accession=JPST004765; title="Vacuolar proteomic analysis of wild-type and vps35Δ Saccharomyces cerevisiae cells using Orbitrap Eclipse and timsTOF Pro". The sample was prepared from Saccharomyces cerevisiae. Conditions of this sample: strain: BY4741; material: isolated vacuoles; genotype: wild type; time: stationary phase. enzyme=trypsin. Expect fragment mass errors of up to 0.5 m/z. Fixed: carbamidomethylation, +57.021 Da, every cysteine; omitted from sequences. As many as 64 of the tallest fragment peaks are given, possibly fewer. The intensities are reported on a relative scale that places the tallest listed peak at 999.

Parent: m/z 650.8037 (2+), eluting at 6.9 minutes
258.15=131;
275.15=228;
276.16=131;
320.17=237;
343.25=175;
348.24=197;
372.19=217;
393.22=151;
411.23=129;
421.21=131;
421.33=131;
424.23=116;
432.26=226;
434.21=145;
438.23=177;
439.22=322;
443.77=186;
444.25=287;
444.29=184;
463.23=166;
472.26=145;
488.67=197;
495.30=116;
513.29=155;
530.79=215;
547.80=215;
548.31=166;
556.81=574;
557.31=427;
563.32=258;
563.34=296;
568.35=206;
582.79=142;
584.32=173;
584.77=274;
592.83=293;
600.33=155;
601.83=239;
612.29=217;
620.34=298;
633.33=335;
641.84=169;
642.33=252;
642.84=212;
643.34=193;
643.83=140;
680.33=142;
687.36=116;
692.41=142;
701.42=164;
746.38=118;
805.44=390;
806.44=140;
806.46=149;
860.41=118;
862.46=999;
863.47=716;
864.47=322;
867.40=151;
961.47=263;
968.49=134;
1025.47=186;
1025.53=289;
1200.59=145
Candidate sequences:
- TSSYGGGQESTVK, probability 0.99
Modified residues: none
Formula: C53H85N15O23
Intensity explained: 35%
Cleavages seen: 7 of 12
Observed mass: 1299.593 Da
Peptide ends: one end was not made by the enzyme
Order not fixed by the main ion series: G6-Q8, S10-K13
Identified fragments:
- 434.21: y4
- 563.34: y5 +E
- 805.44: y8 +GGQ
- 862.46: y9 +G
- 1025.53: y10 +Y
- 513.29: y10^2
- 556.81: y11^2 +S
- 600.33: y12^2 +S
- 276.16: b3 +TSS
- 439.22: b4 +Y
- 867.40: b9
- 258.15: b3-H2O
- 421.21: b4-H2O
- 411.23: a4
- 641.84: prec-H2O^2
- 806.44: y8+i
- 863.47: y9+i